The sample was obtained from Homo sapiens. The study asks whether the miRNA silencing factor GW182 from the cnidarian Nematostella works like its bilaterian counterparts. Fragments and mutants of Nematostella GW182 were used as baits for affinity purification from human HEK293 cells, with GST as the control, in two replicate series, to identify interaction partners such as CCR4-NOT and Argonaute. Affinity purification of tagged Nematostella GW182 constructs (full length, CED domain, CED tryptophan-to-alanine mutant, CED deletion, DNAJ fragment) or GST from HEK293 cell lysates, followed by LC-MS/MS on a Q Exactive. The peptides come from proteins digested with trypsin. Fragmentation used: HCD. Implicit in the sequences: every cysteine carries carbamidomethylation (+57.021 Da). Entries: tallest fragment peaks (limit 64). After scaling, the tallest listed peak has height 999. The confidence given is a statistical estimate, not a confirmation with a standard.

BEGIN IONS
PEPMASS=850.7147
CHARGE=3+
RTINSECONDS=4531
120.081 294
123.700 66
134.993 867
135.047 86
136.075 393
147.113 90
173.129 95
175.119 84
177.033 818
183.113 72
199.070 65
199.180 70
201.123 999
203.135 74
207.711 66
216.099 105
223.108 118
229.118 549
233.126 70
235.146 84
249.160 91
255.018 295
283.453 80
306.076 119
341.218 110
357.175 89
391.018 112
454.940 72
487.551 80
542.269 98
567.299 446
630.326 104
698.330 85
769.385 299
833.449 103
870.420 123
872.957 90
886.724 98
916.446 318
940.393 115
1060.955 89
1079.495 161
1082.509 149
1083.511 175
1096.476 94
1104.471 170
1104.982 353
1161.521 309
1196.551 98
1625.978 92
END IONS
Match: DINTFEQIDDYNPDTAMPAHSR (0.90)
Modified residues: none; Formula: C108H160N30O40S; Theoretical neutral mass: 2549.1129 Da; Precursor error: +3.7 ppm; Backbone bonds with an ion: 9 of 21; Source protein: Exonuclease 1 (EXO1, Q9UQ84); Taxon: Homo sapiens; Observed mass: 2549.122 Da
Fragment assignments:
- 120.081: imm(F)
- 136.075: imm(Y)
- 175.119: y1
- 201.123: a2
- 216.099: int. NT
- 229.118: b2
- 357.175: int. QID
- 567.299: y5
- 698.330: y6
- 769.385: y7
- 870.420: y8
- 1082.509: y10
- 1083.511: y10 iso1
- 1104.471: y19(2+)
- 1104.982: y19(2+) iso1
- 1161.521: y20(2+)
- 1196.551: y11